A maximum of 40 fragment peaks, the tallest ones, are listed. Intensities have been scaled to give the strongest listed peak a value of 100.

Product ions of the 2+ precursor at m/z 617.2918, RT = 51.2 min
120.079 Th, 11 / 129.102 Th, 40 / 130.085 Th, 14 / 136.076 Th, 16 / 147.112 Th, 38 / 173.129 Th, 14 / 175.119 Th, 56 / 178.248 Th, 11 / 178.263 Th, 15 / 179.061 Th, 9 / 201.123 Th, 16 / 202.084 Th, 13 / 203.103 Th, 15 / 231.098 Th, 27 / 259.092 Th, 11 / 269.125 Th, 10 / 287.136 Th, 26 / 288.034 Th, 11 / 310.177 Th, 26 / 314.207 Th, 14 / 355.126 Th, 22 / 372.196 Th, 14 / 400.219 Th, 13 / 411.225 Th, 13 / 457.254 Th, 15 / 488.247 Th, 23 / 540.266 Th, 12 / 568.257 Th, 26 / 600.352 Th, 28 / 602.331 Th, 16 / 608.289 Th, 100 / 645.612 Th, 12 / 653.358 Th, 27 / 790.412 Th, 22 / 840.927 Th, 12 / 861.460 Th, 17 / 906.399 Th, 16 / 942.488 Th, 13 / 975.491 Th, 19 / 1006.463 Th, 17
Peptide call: EENAHLETYK
Reliability: secure, 99%
Other contenders: none
Error: +1.4 ppm
Bonds covered: 8 of 9
Precursor neutral mass: 1232.569 Da
Residues whose order the peaks leave open: none
Explained peaks:
120.079 Th, 11 <unassigned> / 129.102 Th, 40 <y1-H2O> / 130.085 Th, 14 <y1-NH3> / 136.076 Th, 16 <immonium Y> / 147.112 Th, 38 <y1> / 173.129 Th, 14 <unassigned> / 175.119 Th, 56 <unassigned> / 178.248 Th, 11 <unassigned> / 178.263 Th, 15 <unassigned> / 179.061 Th, 9 <unassigned> / 201.123 Th, 16 <unassigned> / 202.084 Th, 13 <unassigned> / 203.103 Th, 15 <unassigned> / 231.098 Th, 27 <a2> / 259.092 Th, 11 <b2> / 269.125 Th, 10 <unassigned> / 287.136 Th, 26 <unassigned> / 288.034 Th, 11 <unassigned> / 310.177 Th, 26 <y2> / 314.207 Th, 14 <unassigned> / 355.126 Th, 22 <b3-H2O> / 372.196 Th, 14 <unassigned> / 400.219 Th, 13 <unassigned> / 411.225 Th, 13 <y3> / 457.254 Th, 15 <unassigned> / 488.247 Th, 23 <y8 2+> / 540.266 Th, 12 <y4> / 568.257 Th, 26 <unassigned> / 600.352 Th, 28 <unassigned> / 602.331 Th, 16 <unassigned> / 608.289 Th, 100 <parent-H2O 2+> / 645.612 Th, 12 <unassigned> / 653.358 Th, 27 <y5> / 790.412 Th, 22 <y6> / 840.927 Th, 12 <unassigned> / 861.460 Th, 17 <y7> / 906.399 Th, 16 <b8-H2O> / 942.488 Th, 13 <unassigned> / 975.491 Th, 19 <y8> / 1006.463 Th, 17 <unassigned>

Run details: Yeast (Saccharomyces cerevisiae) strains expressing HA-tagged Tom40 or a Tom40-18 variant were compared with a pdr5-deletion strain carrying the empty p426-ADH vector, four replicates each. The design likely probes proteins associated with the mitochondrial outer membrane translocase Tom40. Conditions of this sample: organism: Saccharomyces cerevisiae. The digest was prepared with trypsin. Method used for fragmentation: HCD.